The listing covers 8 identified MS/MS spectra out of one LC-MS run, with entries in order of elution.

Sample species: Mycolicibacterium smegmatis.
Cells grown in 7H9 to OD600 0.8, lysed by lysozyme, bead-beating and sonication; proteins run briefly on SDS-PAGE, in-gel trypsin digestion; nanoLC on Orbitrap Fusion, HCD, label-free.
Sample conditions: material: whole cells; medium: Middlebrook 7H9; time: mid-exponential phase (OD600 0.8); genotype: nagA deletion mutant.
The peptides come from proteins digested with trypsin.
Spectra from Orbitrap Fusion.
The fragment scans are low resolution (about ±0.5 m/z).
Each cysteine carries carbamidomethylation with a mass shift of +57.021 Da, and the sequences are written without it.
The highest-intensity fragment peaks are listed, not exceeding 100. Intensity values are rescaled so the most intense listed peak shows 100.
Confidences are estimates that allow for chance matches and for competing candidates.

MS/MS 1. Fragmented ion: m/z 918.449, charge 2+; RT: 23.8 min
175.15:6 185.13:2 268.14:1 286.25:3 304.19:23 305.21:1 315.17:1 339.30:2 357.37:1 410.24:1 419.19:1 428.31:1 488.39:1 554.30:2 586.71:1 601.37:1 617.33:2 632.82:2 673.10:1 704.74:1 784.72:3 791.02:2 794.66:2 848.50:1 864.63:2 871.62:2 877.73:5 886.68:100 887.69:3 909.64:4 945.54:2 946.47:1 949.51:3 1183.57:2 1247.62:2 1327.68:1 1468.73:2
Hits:
- LATAAGSPSTAM(ox)SVRDER (confidence 0.90)
PTMs: oxidation on M12 | Monoisotopic mass: 1834.8843 Da | Observed mass: 1834.883 Da | Order taken from the database: L1-A2, T3-A5, G6-R15
Marked peaks: 175.15 [y1] | 185.13 [b2] | 304.19 [y2] | 410.24 [b5-H2O] | 419.19 [y3] | 428.31 [b5] | 554.30 [b7-H2O] | 909.64 [precursor-H2O 2+]

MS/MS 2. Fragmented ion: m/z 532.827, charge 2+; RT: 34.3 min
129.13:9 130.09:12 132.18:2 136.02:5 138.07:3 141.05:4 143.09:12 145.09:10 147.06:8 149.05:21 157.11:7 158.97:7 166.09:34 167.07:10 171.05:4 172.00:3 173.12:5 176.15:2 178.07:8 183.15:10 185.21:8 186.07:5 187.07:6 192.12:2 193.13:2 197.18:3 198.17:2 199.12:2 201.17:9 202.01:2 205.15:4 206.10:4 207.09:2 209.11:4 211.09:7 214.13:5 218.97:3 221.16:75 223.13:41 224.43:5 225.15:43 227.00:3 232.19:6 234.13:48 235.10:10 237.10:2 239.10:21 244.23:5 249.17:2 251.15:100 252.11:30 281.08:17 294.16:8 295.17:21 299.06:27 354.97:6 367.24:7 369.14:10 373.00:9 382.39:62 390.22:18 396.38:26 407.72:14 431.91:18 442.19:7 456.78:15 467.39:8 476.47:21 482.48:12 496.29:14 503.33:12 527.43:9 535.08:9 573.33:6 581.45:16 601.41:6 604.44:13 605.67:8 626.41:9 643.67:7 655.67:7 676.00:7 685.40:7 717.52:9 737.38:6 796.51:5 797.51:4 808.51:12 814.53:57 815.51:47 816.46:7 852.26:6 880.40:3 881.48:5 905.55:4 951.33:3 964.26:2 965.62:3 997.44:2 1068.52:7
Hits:
- LHPLTIGVSK (confidence 0.99)
PTMs: none | Monoisotopic mass: 1063.6390 Da | Organism: Mycolicibacterium smegmatis | Observed mass: 1063.639 Da | Order taken from the database: G7-V8
Marked peaks: 129.13 [y1-H2O] | 130.09 [y1-NH3] | 147.06 [y1] | 223.13 [a2] | 234.13 [y2] | 251.15 [b2] | 390.22 [y4] | 407.72 [y8 2+] | 476.47 [y9 2+] | 503.33 [y5] | 604.44 [y6] | 717.52 [y7] | 796.51 [y8-H2O] | 814.53 [y8]

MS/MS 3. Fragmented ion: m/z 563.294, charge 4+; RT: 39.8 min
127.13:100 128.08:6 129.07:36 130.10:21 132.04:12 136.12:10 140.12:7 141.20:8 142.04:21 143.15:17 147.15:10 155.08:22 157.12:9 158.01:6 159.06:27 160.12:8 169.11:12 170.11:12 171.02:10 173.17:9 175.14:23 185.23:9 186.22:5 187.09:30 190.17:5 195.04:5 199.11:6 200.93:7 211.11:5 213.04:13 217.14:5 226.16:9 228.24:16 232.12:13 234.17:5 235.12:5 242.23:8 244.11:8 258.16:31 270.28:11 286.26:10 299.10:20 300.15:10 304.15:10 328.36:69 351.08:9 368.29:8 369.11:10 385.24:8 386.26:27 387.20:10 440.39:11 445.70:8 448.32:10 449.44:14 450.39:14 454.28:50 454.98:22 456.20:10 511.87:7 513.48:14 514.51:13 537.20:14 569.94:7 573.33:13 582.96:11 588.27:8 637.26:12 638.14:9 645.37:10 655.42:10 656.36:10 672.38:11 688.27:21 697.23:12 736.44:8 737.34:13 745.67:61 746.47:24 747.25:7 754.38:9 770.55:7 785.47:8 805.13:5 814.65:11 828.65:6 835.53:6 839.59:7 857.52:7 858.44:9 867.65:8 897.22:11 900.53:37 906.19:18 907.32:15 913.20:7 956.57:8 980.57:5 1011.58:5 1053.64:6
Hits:
- VWGPPSHPATVVDHDLRPGGR (confidence 0.99)
PTMs: none | Monoisotopic mass: 2249.1454 Da | Organism: Mycolicibacterium smegmatis | Observed mass: 2249.147 Da | Order taken from the database: V1-W2, G3-P4, S6-H7, A9-V12, L16-R17, P18-G19
Marked peaks: 157.12 [y1-H2O] | 159.06 [imm(W)] | 175.14 [y1] | 232.12 [y2] | 258.16 [a2] | 286.26 [b2] | 328.36 [y6 2+] | 386.26 [y4] | 387.20 [y4 M+1] | 440.39 [b4] | 454.28 [y8 2+] | 511.87 [y9 2+] | 537.20 [b5] | 655.42 [y6] | 672.38 [b13 2+] | 697.23 [y13 2+] | 745.67 [y14 2+] | 770.55 [y7] | 857.52 [y16 2+] | 858.44 [b8] | 906.19 [y17 2+]

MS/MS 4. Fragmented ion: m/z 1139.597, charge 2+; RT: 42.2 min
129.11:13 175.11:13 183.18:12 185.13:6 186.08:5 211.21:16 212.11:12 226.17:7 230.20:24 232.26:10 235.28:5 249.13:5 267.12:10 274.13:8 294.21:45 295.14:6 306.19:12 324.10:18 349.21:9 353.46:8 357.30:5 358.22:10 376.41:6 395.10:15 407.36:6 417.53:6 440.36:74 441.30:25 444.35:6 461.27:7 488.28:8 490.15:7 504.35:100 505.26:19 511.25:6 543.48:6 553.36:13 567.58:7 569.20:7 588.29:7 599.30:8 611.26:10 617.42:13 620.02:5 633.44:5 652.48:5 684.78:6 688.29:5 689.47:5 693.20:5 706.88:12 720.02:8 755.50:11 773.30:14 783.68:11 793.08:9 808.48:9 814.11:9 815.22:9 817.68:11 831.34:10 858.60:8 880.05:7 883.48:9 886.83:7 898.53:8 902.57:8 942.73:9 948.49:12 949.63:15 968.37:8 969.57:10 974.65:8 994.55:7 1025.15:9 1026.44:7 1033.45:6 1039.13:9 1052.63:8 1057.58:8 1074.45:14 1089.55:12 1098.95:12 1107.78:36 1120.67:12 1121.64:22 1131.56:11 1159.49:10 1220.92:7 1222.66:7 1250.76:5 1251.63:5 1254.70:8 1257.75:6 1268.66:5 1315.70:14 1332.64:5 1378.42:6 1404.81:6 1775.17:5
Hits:
- EHGAPIKNIENQSSGVIPIM(ox)K (confidence 0.90)
PTMs: oxidation on M20 | Monoisotopic mass: 2277.1787 Da | Organism: Mycolicibacterium smegmatis | Observed mass: 2277.179 Da | Order taken from the database: E1-H2, P5-E10, N11-V16, M20-K21
Marked peaks: 129.11 [y1-H2O] | 249.13 [b2-H2O] | 267.12 [b2] | 294.21 [y2] | 306.19 [b3-H2O] | 324.10 [b3] | 395.10 [b4] | 407.36 [y3] | 504.35 [y4] | 505.26 [y4 M+1] | 588.29 [b6-NH3] | 599.30 [y5-H2O] | 617.42 [y5] | 755.50 [y7-H2O] | 773.30 [y7 or y14 2+] | 942.73 [y17 2+ or b9-H2O] | 1057.58 [y10-H2O or b20-H2O 2+] | 1089.55 [b10]

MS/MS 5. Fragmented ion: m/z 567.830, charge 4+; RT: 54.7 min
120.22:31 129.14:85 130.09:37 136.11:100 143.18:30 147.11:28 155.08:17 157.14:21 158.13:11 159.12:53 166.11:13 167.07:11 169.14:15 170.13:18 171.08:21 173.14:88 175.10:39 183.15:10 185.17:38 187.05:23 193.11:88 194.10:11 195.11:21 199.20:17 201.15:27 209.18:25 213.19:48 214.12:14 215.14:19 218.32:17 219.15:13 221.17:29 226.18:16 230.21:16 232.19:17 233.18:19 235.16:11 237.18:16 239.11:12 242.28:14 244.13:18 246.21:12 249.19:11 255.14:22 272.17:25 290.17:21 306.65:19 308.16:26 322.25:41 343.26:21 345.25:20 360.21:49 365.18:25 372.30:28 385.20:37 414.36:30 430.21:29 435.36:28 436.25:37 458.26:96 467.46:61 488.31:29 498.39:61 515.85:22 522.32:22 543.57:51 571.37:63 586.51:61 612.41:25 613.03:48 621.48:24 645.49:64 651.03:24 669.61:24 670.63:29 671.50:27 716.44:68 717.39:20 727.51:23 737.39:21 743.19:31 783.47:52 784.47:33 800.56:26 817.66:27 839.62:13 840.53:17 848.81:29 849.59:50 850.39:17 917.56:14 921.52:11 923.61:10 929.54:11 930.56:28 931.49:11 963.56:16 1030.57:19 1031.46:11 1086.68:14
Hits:
- LAHVLAEHGAKPGATVAFLIPR (confidence 0.99)
PTMs: none | Monoisotopic mass: 2267.2903 Da | Organism: Mycolicibacterium smegmatis | Observed mass: 2267.291 Da | Order taken from the database: L1-A2, V4-H8, G9-K11, G13-T15
Marked peaks: 120.22 [imm(F)] | 157.14 [a2 or y1-H2O] | 175.10 [y1] | 185.17 [b2] | 255.14 [y2-NH3] | 272.17 [y2] | 322.25 [b3] | 385.20 [y3] | 436.25 [b8 2+] | 498.39 [y4] | 571.37 [y11 2+] | 613.03 [b12 2+] | 645.49 [y5] | 716.44 [y6] | 717.39 [y6 M+1] | 727.51 [b15 2+]

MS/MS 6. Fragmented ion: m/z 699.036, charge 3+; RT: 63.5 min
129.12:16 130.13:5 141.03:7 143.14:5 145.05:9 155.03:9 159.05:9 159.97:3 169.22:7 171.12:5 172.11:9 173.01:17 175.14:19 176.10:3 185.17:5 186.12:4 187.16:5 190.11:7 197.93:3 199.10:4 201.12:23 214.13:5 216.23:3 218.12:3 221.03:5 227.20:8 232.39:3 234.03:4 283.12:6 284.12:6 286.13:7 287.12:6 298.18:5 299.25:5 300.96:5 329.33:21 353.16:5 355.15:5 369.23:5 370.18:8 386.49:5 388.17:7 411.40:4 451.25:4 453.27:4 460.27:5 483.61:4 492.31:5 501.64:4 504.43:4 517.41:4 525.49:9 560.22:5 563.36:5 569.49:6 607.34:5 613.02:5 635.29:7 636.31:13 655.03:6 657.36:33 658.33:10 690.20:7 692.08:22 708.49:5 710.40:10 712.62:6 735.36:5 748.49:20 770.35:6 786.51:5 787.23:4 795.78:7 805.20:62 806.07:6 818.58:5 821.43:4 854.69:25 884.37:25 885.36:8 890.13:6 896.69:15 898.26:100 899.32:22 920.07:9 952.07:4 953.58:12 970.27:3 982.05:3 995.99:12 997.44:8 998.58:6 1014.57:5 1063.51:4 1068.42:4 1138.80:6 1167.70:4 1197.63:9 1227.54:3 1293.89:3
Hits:
- DGQSVLLRPDDIEPAWKR (confidence 0.99)
PTMs: none | Monoisotopic mass: 2094.0858 Da | Organism: Mycolicibacterium smegmatis | Observed mass: 2094.086 Da | Order taken from the database: D1-G2, R8-D10, D11-I12, A15-W16
Marked peaks: 145.05 [a2] | 155.03 [b2-H2O] | 159.05 [imm(W)] | 173.01 [b2] | 175.14 [y1] | 283.12 [b3-H2O] | 329.33 [y5 2+] | 388.17 [b4] | 560.22 [y4] | 657.36 [y5] | 658.33 [y5 M+1] | 692.08 [y11 2+] | 748.49 [y12 2+] | 786.51 [y6] | 805.20 [y13 2+] | 854.69 [y14 2+] | 896.69 [b16 2+] | 898.26 [y15 2+] | 1014.57 [y8]

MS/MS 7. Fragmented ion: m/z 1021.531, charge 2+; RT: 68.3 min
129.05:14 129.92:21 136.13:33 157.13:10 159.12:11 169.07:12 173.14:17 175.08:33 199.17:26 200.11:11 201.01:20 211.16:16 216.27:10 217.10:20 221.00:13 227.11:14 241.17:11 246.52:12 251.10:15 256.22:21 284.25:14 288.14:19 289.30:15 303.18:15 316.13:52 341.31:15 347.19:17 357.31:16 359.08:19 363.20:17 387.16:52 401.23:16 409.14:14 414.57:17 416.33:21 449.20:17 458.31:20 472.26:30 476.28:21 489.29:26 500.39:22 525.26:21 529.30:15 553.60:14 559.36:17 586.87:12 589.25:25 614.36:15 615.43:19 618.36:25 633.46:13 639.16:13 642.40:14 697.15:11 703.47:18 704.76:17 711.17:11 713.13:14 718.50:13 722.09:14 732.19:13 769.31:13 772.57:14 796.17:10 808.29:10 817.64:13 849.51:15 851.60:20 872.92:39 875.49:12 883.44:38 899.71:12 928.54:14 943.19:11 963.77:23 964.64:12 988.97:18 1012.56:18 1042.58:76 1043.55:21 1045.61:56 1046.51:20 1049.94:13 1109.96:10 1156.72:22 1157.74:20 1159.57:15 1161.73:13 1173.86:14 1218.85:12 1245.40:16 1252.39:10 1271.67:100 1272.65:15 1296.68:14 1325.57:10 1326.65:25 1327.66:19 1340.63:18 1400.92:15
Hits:
- TDVAIAAEPDAHYVLISTR (confidence 0.99)
PTMs: none | Monoisotopic mass: 2041.0480 Da | Organism: Mycolicibacterium smegmatis | Observed mass: 2041.047 Da | Order taken from the database: T1-D2, P9-H12, Y13-V14, S17-T18
Marked peaks: 136.13 [imm(Y)] | 157.13 [y1-H2O] | 175.08 [y1] | 217.10 [b2] | 288.14 [a3] | 316.13 [b3] | 363.20 [y3] | 387.16 [b4] | 458.31 [y4-H2O] | 472.26 [a5] | 476.28 [y4] | 500.39 [b5] | 589.25 [y5] | 614.36 [a7] | 642.40 [b7] | 851.60 [y7] | 1012.56 [precursor-H2O 2+] | 1042.58 [y9-NH3] | 1043.55 [y9-NH3 M+1] | 1271.67 [y11] | 1272.65 [y11 M+1]

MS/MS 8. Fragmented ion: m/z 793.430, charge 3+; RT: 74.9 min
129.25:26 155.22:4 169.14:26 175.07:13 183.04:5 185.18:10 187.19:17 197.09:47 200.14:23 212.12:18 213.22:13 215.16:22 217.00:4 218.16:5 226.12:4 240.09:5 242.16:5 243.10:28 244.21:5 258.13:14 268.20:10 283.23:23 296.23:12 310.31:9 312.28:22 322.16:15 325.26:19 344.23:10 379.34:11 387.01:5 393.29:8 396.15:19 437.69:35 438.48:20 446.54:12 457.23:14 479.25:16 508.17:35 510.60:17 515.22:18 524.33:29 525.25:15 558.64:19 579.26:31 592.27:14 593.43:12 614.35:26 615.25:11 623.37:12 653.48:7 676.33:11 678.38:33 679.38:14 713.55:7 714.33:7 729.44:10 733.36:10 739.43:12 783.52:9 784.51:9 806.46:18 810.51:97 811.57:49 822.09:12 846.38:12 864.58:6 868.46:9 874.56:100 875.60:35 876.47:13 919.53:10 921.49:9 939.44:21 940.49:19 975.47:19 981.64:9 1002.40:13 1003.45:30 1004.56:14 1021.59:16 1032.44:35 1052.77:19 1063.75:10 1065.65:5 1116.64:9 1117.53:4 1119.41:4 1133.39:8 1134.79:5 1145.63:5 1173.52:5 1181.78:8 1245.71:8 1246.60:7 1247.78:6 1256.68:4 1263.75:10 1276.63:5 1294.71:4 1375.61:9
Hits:
- AQKPVPNALTLELEPVVAGEM(ox)R (confidence 0.99)
PTMs: oxidation on M21 | Monoisotopic mass: 2377.2675 Da | Organism: Mycolicibacterium smegmatis | Observed mass: 2377.268 Da | Order taken from the database: A1-Q2, K3-V5, P6-A8, T10-E12, P15-V16
Marked peaks: 175.07 [y1] | 183.04 [b2-NH3] | 200.14 [b2] | 226.12 [y3 2+] | 322.16 [y2] | 437.69 [y8 2+] | 508.17 [y4] | 524.33 [b5] | 579.26 [y5] | 678.38 [y6] | 679.38 [y6 M+1] | 806.46 [b8] | 874.56 [y8] | 875.60 [y8 M+1] | 919.53 [b9] | 1003.45 [y9] | 1004.56 [y9 M+1] | 1116.64 [y10] | 1117.53 [y10 M+1]